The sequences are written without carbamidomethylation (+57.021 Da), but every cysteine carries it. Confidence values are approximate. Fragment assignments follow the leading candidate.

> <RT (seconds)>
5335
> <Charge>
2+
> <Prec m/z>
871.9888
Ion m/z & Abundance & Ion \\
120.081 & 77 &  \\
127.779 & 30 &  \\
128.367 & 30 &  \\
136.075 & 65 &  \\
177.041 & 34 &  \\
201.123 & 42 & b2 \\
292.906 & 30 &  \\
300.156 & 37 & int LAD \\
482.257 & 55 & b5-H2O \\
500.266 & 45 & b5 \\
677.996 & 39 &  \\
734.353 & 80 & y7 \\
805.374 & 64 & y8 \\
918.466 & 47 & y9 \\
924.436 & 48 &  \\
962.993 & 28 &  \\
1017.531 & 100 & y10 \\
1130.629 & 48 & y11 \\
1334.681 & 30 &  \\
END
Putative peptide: ISLADLIVLAGCAAVEK, 0.90
Modifications: only the fixed ones
Matched intensity: 56%
Backbone bonds with an ion: 7 of 16
Protein: Catalase-peroxidase (katG, A0A1L9UU10)
Position in protein: 550-566
Species: Aspergillus brasiliensis
Stretches of unproven order: I1-S2, L3-D5, G11-K17

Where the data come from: In terms of species, the sample is from Aspergillus brasiliensis CBS 101740. Conditions of this sample: strain: CBS 101740; material: conidia; treatment: pulsed light; dose: 1.24 J/cm2. The peptides result from digestion with trypsin. Recorded on Q Exactive HF.